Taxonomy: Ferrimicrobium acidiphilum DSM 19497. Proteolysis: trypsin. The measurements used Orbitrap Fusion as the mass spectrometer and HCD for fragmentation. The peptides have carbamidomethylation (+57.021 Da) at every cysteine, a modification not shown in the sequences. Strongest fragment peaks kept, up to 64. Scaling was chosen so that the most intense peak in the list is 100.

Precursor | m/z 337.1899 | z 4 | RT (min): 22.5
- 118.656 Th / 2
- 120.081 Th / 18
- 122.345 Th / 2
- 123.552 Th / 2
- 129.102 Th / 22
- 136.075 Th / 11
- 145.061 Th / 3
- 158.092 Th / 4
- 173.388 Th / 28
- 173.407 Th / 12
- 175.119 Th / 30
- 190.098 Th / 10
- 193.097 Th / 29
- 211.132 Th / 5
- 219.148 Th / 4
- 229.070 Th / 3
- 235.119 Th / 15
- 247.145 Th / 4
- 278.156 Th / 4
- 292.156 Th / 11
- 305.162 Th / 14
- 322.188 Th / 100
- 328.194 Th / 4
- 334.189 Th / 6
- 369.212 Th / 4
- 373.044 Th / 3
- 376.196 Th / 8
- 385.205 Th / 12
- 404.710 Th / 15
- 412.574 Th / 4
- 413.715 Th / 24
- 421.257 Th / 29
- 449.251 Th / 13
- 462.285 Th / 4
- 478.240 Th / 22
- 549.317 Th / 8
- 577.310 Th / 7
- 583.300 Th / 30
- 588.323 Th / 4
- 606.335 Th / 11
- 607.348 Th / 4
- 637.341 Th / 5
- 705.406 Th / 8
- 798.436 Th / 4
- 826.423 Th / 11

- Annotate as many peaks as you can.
  175.119 y1; 322.188 y2; 421.257 y3; 211.132 y3 2+; 583.300 b5; 292.156 b5 2+; 385.205 b7 2+; 826.423 b8; 413.715 b8 2+; 158.092 y1-NH3; 305.162 y2-NH3; 376.196 b7-H2O 2+; 404.710 b8-H2O 2+; 577.310 b11-H2O 2+; 193.097 a2; 449.251 precursor 3+; 145.061 internal SG; 219.148 internal VF-CO; 235.119 internal PH; 247.145 internal VF; 334.189 internal PHV; 462.285 internal KPHV; 478.240 internal PHVSG; 120.081 immonium F; 136.075 immonium Y

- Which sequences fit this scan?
  GYKPHVSGVVFR
Certainty: very strong, 99%

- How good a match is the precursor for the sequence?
  Using the theoretical m/z of 337.1898, one obtains an error of +0.2 ppm.